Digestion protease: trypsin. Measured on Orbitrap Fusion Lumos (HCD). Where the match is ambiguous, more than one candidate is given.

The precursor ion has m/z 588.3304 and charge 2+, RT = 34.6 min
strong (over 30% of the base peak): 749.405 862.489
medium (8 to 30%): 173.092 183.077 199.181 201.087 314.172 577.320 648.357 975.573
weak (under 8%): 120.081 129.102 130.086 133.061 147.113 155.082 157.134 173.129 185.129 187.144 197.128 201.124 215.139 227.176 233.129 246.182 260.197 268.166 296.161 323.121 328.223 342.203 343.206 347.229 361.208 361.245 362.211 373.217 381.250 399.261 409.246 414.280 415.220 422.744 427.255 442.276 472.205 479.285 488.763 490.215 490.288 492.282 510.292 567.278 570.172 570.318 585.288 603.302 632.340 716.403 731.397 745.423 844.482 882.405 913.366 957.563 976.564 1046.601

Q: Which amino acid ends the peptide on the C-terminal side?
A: Lysine, written K.

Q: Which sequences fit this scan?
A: EALITASETLK [99%]

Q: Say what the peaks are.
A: 129.10 (y1-H2O), 130.09 (y1-NH3), 147.11 (y1), 157.13 (internal-AL-CO), 173.09 (a2), 183.08 (b2-H2O), 185.13 (internal-AL), 187.14 (internal-IT-CO), 197.13 (internal-IT-H2O), 199.18 (internal-LI-CO), 201.09 (b2), 215.14 (internal-IT), 227.18 (internal-LI), 260.20 (y2), 296.16 (b3-H2O), 314.17 (b3), 328.22 (internal-LIT), 361.25 (y3), 399.26 (a4), 409.25 (b4-H2O), 422.74 (y8-H2O++), 427.26 (b4), 479.29 (y9-H2O++), 490.29 (y4), 510.29 (b5-H2O), 577.32 (y5), 648.36 (y6), 731.40 (y7-H2O), 749.41 (y7), 844.48 (y8-H2O), 862.49 (y8), 957.56 (y9-H2O), 975.57 (y9), 1046.60 (y10)

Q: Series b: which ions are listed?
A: b2, b3 and b4.

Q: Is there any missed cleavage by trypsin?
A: None present.

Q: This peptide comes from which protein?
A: Structural maintenance of chromosomes protein 4 (Smc4, Q8CG47), residues 523 to 533.

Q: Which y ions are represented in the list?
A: y1, y2, y3, y4, y5, y6, y7, y8, y9 and y10.